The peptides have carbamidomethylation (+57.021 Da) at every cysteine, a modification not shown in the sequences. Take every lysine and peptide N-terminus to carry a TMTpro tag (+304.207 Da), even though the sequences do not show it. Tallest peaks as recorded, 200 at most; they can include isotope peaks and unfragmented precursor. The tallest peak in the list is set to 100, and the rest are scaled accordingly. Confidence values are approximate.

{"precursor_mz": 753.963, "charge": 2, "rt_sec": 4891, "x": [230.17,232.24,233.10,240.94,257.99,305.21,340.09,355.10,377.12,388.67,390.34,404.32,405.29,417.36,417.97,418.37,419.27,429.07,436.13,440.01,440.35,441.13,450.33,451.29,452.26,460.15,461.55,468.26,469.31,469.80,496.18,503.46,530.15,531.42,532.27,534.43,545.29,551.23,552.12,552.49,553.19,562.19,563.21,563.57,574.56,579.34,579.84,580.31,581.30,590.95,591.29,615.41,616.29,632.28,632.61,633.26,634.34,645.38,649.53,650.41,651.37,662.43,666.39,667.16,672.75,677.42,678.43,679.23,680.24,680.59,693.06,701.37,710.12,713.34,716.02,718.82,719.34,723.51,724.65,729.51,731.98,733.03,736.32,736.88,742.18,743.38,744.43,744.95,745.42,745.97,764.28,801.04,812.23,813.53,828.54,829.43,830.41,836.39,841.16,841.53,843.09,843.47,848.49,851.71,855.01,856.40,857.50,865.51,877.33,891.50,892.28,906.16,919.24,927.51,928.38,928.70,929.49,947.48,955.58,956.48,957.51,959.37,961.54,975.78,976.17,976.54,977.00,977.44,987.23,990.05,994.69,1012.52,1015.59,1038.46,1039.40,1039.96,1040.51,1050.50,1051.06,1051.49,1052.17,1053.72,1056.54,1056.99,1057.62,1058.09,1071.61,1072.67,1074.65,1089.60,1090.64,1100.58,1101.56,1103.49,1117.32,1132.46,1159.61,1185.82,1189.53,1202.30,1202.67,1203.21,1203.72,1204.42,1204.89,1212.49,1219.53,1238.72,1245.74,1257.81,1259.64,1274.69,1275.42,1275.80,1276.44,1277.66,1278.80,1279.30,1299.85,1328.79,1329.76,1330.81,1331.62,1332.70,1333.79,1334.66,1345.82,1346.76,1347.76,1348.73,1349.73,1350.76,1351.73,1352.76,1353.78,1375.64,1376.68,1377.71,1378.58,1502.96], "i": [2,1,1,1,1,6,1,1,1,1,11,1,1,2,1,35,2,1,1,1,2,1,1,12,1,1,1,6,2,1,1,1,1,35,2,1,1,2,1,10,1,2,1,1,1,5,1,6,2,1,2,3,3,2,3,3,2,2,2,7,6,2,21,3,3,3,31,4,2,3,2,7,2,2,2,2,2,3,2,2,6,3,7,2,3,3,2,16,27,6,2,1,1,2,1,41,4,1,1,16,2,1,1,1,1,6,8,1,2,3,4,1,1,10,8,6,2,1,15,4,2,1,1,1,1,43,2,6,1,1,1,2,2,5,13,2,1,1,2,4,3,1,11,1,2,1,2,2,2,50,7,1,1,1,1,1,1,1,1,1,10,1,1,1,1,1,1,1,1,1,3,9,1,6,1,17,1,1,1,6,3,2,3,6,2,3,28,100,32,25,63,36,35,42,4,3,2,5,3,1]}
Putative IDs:
- LLFYNTK [almost certain]
Elemental formula: C60[13C]14H117N11[15N]4O17 | Theoretical neutral mass: 1505.9103 Da | Protein match: Putative secreted solute-binding protein (KY5_3679c, A0A291QB37) | Position in protein: 155-161
Labelled peaks: 390.34 a1, 418.37 b1, 419.27 b1 iso1, 451.29 y1, 452.26 y1 iso1, 531.42 b2, 532.27 b2 iso1, 552.49 y2, 650.41 a3, 666.39 y3, 678.43 b3, 679.23 b3 iso1, 744.95 precursor-H2O++, 813.53 a4, 829.43 y4, 830.41 y4 iso1, 841.53 b4, 927.51 a5, 955.58 b5, 956.48 b5 iso1, 976.54 y5, 1056.54 b6, 1072.67 y6-NH3, 1089.60 y6, 1090.64 y6 iso1

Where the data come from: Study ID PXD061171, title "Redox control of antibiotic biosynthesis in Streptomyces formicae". Sample origin: Streptomyces formicae. Sample details: material: whole-cell biomass; medium: SFM agar; time: 5 days growth. Proteins were cut into peptides with trypsin. Data were collected with CID fragmentation on Orbitrap Eclipse. MS2 resolution: low (0.5 m/z tolerance).